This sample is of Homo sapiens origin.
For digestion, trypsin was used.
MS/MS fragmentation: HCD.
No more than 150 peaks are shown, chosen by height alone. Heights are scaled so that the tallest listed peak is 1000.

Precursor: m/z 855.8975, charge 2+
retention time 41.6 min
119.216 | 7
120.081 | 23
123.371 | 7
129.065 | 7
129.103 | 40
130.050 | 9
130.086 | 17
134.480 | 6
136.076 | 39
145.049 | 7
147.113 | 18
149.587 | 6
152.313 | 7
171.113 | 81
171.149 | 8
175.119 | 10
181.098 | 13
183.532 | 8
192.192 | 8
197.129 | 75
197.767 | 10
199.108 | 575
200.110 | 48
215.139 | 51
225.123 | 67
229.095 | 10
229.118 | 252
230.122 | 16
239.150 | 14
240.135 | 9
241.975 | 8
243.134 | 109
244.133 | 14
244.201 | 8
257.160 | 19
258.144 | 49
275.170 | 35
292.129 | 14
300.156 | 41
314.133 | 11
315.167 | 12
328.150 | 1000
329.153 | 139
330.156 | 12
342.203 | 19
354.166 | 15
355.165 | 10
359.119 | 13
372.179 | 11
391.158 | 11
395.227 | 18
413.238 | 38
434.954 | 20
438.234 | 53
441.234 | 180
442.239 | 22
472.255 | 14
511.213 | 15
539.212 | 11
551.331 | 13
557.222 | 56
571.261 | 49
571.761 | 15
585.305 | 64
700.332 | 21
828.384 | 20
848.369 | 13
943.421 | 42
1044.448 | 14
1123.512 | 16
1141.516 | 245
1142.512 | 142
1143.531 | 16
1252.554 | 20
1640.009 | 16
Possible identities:
1) (ac)-GVELEPTDQDFYQK (99%)
Explained intensity: 90%
Bonds covered: 11 of 13
Protein: G protein-coupled receptor kinase 6 (GRK6, P43250)
Species: Homo sapiens
Neutral mass: 1709.780 Da
Stretches of unproven order: G1-V2, P6-T7
Marked peaks: {"147.113": "y_1", "275.170": "y_2", "438.234": "y_3", "585.305": "y_4", "700.332": "y_5", "828.384": "y_6", "943.421": "y_7", "1141.516": "y_9", "571.261": "y_9^2+", "199.108": "b_2", "328.150": "b_3", "441.234": "b_4", "129.103": "y_1-18", "130.086": "y_1-17", "257.160": "y_2-18", "258.144": "y_2-17", "1123.512": "y_9-18", "1252.554": "y_10-18", "181.098": "b_2-18", "171.113": "a_2", "300.156": "a_3", "413.238": "a_4", "215.139": "int. EL-28", "225.123": "int. EL-18", "229.118": "int. VE", "243.134": "int. EL", "292.129": "int. YQ", "314.133": "int. PTD", "342.203": "int. VEL", "354.166": "int. ELE-18", "359.119": "int. DQD", "372.179": "int. ELE", "391.158": "int. QDF", "557.222": "int. PTDQD", "120.081": "immonium F", "136.076": "immonium Y", "200.110": "b_2 iso1", "230.122": "int. VE iso1", "329.153": "b_3 iso1", "330.156": "b_3 iso2", "442.239": "b_4 iso1", "571.761": "y_9^2+ iso1", "1142.512": "y_9 iso1"}